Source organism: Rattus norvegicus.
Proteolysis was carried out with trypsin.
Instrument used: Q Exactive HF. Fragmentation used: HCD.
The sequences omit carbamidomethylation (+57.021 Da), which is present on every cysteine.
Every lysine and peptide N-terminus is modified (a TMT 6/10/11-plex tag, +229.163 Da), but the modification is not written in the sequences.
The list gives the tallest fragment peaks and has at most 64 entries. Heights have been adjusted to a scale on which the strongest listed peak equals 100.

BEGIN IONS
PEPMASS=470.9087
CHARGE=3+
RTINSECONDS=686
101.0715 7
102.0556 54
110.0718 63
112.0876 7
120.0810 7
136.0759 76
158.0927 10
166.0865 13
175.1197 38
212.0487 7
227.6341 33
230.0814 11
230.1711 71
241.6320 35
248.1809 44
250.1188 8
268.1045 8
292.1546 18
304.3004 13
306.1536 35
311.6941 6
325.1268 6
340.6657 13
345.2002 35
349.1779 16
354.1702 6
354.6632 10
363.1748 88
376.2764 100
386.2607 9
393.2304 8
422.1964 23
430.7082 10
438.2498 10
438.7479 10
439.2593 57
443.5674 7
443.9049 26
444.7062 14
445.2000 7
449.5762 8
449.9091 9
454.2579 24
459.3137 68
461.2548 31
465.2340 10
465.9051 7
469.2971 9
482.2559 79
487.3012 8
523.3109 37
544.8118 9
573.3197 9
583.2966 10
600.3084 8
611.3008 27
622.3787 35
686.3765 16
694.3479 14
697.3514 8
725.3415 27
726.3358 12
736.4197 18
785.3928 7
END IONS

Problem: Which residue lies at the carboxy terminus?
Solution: Lysine, symbol K.

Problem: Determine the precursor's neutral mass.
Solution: First m/z − 1.00728, then × 3: 1409.704 Da.

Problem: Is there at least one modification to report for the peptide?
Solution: Yes. The peptide carries the following: oxidation on M6.

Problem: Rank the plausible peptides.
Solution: DHENYM[+15.9949]K (almost certain, 99%)

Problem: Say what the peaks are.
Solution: y1 (376.2764) | b4^2 (363.1748) | b2 (482.2559) | imm. Y (136.0759) | tag ion (230.1711) | y2-CH4SO (459.3137) | imm. H (110.0718) | imm. E (102.0556) | y2 (523.3109) | b3^2 (306.1536) | y3-CH4SO (622.3787) | b1 (345.2002) | b2^2 (241.6320) | b3 (611.3008) | b4 (725.3415) | a2 (454.2579) | y4-CH4SO (736.4197) | y3 (686.3765) | b5^2 (444.7062) | b4-NH3^2 (354.6632) | y5^2 (465.2340) | precursor-CH4SO^3 isotope (449.9091) | a4 (697.3514) | precursor-CH4SO^3 (449.5762) | b4-H2O^2 (354.1702)